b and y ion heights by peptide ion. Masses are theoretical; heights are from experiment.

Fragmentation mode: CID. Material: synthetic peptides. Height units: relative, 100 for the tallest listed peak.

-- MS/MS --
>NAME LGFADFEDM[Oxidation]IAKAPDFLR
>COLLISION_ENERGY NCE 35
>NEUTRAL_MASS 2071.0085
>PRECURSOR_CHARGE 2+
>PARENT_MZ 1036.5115
# mz, Relative intensity, Annotation
288.203, 1, y2
318.181, 1, b3
389.218, 1, b4
435.271, 45, y3
504.245, 5, b5
550.298, 4, y4
589.324, 4, y10^2+
646.837, 2, y11^2+
647.351, 85, y5
651.314, 4, b6
677.821, 1, b12^2+
711.358, 2, y12^2+
713.340, 1, b13^2+
718.388, 100, y6
780.356, 7, b7
784.893, 41, y13^2+
819.379, 1, b15^2+
842.406, 9, y14^2+
846.483, 41, y7
877.925, 10, y15^2+
892.914, 2, b16^2+
895.383, 23, b8
917.520, 47, y8
951.459, 16, y16^2+
979.969, 5, y17^2+
1030.604, 6, y9
1042.419, 3, b9
1155.503, 10, b10
1177.640, 34, y10
1226.540, 13, b11
1292.667, 16, y11
1354.635, 16, b12
1421.709, 8, y12
1425.672, 34, b13
1522.725, 1, b14
1568.778, 8, y13
1637.752, 19, b15
1683.805, 3, y14
1754.842, 1, y15
1784.820, 1, b16
1897.904, 6, b17
1901.910, 1, y16
1958.932, 1, y17

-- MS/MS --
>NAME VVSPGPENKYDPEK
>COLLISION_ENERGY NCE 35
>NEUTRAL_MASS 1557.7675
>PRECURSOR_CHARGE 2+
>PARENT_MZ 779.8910
# mz, Relative intensity, Annotation
276.155, 1, y2
286.176, 2, b3
373.208, 41, y3
383.229, 1, b4
440.250, 1, b5
454.745, 1, b9^2+
488.235, 2, y4
536.277, 1, b10^2+
537.303, 1, b6
560.269, 4, y9^2+
588.780, 9, y10^2+
593.791, 1, b11^2+
637.307, 100, y11^2+
642.317, 1, b12^2+
651.298, 3, y5
666.346, 1, b7
680.823, 80, y12^2+
706.838, 2, b13^2+
730.357, 4, y13^2+
893.436, 4, y7
908.484, 1, b9
1022.479, 1, y8
1071.547, 2, b10
1119.532, 5, y9
1176.553, 4, y10
1186.574, 43, b11
1273.606, 11, y11
1283.627, 1, b12
1360.638, 5, y12
1412.669, 2, b13
1459.706, 1, y13

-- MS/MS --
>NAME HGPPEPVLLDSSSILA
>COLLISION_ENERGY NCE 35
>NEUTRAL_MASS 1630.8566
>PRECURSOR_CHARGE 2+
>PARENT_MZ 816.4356
# mz, Relative intensity, Annotation
292.140, 1, b3
316.223, 1, y3
403.255, 1, y4
414.224, 1, b8^2+
470.766, 1, b9^2+
490.287, 2, y5
518.236, 4, b5
528.280, 1, b10^2+
571.796, 3, b11^2+
577.319, 1, y6
615.289, 2, b6
615.312, 2, b12^2+
658.828, 3, b13^2+
692.346, 7, y7
714.357, 8, b7
715.370, 42, b14^2+
771.912, 100, b15^2+
805.430, 1, y8
827.441, 5, b8
918.514, 3, y9
940.525, 13, b9
1017.583, 1, y10
1055.552, 3, b10
1114.635, 4, y11
1142.584, 1, b11
1229.616, 1, b12
1243.678, 1, y12
1316.648, 2, b13
1340.731, 1, y13
1429.732, 7, b14
1437.784, 1, y14
1494.805, 1, y15